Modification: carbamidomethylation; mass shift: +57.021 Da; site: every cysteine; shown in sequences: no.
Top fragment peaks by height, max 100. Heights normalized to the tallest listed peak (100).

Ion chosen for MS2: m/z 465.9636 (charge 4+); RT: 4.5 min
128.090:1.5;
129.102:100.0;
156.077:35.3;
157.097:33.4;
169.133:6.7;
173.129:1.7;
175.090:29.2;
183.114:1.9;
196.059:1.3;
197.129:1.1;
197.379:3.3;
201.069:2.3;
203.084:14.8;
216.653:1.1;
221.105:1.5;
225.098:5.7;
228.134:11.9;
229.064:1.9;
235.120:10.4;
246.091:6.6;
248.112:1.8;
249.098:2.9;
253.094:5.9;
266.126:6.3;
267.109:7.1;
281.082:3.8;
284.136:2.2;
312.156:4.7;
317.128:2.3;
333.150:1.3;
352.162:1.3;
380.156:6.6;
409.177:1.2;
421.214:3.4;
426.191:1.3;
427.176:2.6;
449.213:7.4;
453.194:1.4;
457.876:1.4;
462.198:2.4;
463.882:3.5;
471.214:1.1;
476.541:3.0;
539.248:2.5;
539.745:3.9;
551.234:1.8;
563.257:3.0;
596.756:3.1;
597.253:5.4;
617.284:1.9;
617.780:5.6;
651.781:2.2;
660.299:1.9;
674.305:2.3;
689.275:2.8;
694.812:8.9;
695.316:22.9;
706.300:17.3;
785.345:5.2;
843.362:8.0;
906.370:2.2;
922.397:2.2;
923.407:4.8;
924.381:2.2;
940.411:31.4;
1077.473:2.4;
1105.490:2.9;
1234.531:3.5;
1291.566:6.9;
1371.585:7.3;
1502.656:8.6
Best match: GVAMNPVDHPHGGGNHQH
Match confidence: confident
PTMs: none | Chemical formula: C77H113N29O24S | Monoisotopic mass: 1859.8234 Da | Mass error: +1.0 ppm | Cleavages seen: 12 of 17 | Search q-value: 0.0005 | Taxon: Sordaria macrospora | Measured neutral mass: 1859.825 Da | Residues whose order the peaks leave open: G1-V2, G12-H16
Identified fragments: {"a2": 129.102, "y1": 156.077, "b2": 157.097, "PV-CO internal": 169.133, "AM-CO internal": 175.090, "PV internal": 197.129, "AM internal": 203.084, "DH-CO internal": 225.098, "b3": 228.134, "HP internal": 235.120, "MN internal": 246.091, "DH internal": 253.094, "y2-H2O": 266.126, "y2-NH3": 267.109, "y2": 284.136, "PVD internal": 312.156, "AMN internal": 317.128, "VDH internal": 352.162, "PVDH internal": 449.213, "y9-NH3²⁺": 462.198, "y11²⁺": 596.756, "y7-NH3": 689.275, "y13²⁺": 694.812, "y7": 706.300, "y8": 843.362, "y9": 940.411, "y10": 1077.473, "y12": 1291.566, "y13-NH3": 1371.585, "y14": 1502.656}

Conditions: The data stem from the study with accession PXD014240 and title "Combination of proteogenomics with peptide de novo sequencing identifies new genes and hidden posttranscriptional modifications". The analysed material came from Sordaria macrospora. Conditions of this sample: strain: R19027 (wild type); genotype: wild type; genome: PRJNA391581; material: mycelium; time: 7 days; medium: BMM liquid medium; method: trypsin digestion, pH 8. Protease: trypsin.